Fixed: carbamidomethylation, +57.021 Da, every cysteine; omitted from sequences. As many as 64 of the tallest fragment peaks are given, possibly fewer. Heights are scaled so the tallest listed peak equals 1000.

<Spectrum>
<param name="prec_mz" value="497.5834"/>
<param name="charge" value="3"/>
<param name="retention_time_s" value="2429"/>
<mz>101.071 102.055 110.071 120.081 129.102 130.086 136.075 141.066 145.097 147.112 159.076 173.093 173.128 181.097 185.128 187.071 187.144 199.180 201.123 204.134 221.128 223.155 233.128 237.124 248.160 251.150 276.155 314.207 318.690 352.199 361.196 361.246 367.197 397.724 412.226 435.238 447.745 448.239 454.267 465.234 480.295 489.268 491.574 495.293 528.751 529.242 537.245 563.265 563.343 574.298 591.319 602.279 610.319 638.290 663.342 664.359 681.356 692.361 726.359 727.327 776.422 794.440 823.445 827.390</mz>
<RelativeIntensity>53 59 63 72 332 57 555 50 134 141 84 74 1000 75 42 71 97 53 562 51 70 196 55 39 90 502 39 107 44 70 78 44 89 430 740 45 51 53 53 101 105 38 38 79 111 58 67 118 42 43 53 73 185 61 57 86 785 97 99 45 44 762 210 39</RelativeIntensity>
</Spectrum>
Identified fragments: 147.112 y1 +K, 276.155 y2 +E, 448.239 y4 +AT, 563.265 y5 +D, 664.359 b6, 129.102 y1-H2O, 130.086 y1-NH3, 537.245 y9-H2O++, 187.144 a2, 491.574 prec-H2O+++, 102.055 E immonium, 136.075 Y immonium
Suggested sequence: TLKGTYTYDATEK
How sure: 90%
Theoretical neutral mass: 1489.7300 Da
Explained intensity: 17%
Cleavages seen: 5 of 12
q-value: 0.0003
Measured neutral mass: 1489.728 Da

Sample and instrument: Protease: trypsin. These are HCD spectra acquired on Orbitrap Exploris 480.